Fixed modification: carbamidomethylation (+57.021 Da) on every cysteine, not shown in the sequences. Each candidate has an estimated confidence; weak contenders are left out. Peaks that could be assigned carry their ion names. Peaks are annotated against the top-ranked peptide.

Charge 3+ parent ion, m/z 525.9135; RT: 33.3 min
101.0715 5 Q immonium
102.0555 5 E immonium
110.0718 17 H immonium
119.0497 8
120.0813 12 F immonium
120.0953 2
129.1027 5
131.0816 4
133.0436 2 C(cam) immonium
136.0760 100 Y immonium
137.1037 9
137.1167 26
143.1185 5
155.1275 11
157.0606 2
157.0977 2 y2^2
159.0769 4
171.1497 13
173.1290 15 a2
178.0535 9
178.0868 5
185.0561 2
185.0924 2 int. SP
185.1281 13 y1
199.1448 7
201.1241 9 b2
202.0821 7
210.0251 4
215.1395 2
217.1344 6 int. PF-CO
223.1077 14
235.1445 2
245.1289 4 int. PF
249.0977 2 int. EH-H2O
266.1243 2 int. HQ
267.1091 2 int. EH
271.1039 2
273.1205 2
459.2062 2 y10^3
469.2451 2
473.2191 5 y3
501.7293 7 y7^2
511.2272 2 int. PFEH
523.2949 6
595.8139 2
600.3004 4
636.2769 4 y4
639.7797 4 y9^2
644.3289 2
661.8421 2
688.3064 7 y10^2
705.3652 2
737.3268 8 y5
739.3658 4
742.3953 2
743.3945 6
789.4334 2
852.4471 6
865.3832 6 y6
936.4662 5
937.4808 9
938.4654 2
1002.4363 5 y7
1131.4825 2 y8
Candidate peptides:
- ISPFEHQTYCQR[Label:13C(6)15N(4)] (confident)
Calculated monoisotopic mass: 1574.7175 Da | Precursor mass error: +0.7 ppm | Share of listed intensity explained: 55% | Cleavages seen: 10 of 11 | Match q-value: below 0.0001

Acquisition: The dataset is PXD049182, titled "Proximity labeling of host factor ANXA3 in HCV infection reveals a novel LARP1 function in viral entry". SILAC-labeled Huh7.5 cells, biotin labeling, streptavidin pull-down of mixed light/heavy lysates, SDS-PAGE and in-gel trypsin digestion; nanoAcquity C18 60 min gradient, Q Exactive DDA top15 HCD. Sample details: organism: Homo sapiens; hepatitis C virus; strain: Huh7.5; material: cell lysate streptavidin pull-down; extract: biotinylated proteins, streptavidin enrichment, in-gel trypsin digest. Proteins were digested with trypsin. How were the spectra acquired? On Q Exactive, using HCD.